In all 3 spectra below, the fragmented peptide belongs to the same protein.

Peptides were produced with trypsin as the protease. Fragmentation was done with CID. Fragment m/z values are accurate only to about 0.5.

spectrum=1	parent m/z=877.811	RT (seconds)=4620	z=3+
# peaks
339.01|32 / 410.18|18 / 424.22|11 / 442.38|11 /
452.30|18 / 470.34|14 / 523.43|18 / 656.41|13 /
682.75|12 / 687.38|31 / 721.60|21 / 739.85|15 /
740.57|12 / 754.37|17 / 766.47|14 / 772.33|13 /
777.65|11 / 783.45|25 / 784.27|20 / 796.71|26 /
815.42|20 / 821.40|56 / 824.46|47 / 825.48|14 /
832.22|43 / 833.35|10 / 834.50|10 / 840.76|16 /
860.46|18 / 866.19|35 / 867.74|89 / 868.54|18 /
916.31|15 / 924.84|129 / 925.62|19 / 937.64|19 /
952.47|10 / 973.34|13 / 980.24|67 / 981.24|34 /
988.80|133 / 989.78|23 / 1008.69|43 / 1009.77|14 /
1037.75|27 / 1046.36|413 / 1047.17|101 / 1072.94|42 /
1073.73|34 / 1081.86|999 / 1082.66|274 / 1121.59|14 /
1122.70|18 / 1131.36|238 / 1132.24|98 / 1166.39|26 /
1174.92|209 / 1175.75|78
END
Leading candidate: LGLSVADQNAAIDELIALHNAAGNLK (0.99)
Explained peaks:
y7	687.38
y8 +H	824.46
y10 +AL	1008.69
y15²⁺	796.71
y16²⁺ +A	832.22
y17²⁺ +A	867.74
y18²⁺ +N	924.84
y19²⁺ +Q	988.80
y20²⁺ +D	1046.36
y21²⁺ +A	1081.86
y21³⁺	721.60
y22²⁺ +V	1131.36
y23²⁺ +S	1174.92
y24³⁺ +L	821.40
y8 M+1	825.48
y10 M+1	1009.77

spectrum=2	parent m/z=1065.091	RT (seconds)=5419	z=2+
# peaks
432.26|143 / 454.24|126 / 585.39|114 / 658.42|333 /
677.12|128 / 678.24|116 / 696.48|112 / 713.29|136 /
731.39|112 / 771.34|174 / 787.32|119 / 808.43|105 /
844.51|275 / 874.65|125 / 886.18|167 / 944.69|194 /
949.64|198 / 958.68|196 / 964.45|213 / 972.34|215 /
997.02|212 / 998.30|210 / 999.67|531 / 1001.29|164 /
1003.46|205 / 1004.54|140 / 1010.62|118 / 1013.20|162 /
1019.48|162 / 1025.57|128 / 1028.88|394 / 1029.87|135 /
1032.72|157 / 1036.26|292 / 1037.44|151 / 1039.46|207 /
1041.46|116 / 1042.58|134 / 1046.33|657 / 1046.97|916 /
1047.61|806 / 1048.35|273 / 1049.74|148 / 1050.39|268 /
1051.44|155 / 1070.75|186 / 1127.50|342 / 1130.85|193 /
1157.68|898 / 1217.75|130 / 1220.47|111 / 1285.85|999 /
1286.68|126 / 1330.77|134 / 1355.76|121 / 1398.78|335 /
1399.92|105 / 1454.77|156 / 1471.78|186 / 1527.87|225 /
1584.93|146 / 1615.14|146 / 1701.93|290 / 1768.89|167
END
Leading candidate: NVLTSSEIQSADIIILAVDK (0.99)
Explained peaks:
y4	432.26
y6 +IL	658.42
y9 +DII	999.67
y10 +A	1070.75
y11 +S	1157.68
y12 +Q	1285.85
y13 +I	1398.78
y14 +E	1527.87
y16 +SS	1701.93
y18²⁺ +LT	958.68
b7	731.39
b8 +I	844.51
b14	1471.78
b15 +I	1584.93
b17 +LA	1768.89
b6-NH3	585.39
b7-H2O	713.29
b10-H2O	1041.46
b10-NH3	1042.58
b14-NH3	1454.77
y12 M+1	1286.68
y13 M+1	1399.92

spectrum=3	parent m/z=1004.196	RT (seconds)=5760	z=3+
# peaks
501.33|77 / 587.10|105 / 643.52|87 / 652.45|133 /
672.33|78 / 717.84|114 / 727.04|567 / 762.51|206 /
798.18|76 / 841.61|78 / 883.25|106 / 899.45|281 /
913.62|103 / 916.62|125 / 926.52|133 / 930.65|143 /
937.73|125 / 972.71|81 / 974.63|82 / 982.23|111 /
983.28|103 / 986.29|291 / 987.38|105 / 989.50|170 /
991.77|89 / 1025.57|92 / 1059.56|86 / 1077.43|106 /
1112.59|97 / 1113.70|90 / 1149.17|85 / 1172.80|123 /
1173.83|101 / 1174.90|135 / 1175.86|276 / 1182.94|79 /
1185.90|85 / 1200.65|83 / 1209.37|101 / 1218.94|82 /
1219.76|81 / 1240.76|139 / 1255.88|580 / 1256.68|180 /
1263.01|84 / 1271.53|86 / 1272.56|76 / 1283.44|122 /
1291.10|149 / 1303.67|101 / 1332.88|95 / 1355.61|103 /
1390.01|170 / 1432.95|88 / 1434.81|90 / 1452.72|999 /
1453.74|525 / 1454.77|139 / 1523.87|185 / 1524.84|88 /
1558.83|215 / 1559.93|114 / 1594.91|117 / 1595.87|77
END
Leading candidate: SLDGKPSNLLFMIAAPDGAADTHLEVLSK (0.90)
Explained peaks:
y8	926.52
y10 +AD	1112.59
y12 +GA	1240.76
y13 +D	1355.61
y14 +P	1452.72
y14²⁺	727.04
y15 +A	1523.87
y15²⁺	762.51
y16 +A	1594.91
y16²⁺	798.18
y24²⁺	1255.88
y26³⁺ +GK	899.45
y27³⁺ +D	937.73
b5	501.33
b10	1025.57
b11 +F	1172.80
b11²⁺	587.10
b12 +M	1303.67
b12²⁺	652.45
b15 +IAA	1558.83
b24²⁺	1218.94
b25²⁺ +E	1283.44
b26²⁺ +V	1332.88
b28²⁺ +LS	1432.95
b11 M+1	1173.83
y14 M+1	1453.74
y15 M+1	1524.84
b15 M+1	1559.93
y16 M+1	1595.87

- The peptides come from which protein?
  PTS system, fructose-specific IIC component (SAMN02745229_00588, A0A1M5TQ28, Butyrivibrio fibrisolvens).

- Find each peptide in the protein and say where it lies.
  LGLSVADQNAAIDELIALHNAAGNLK (14-39), SLDGKPSNLLFMIAAPDGAADTHLEVLSK (91-119), NVLTSSEIQSADIIILAVDK (214-233).

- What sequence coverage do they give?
  Coverage 11% (75/689 residues).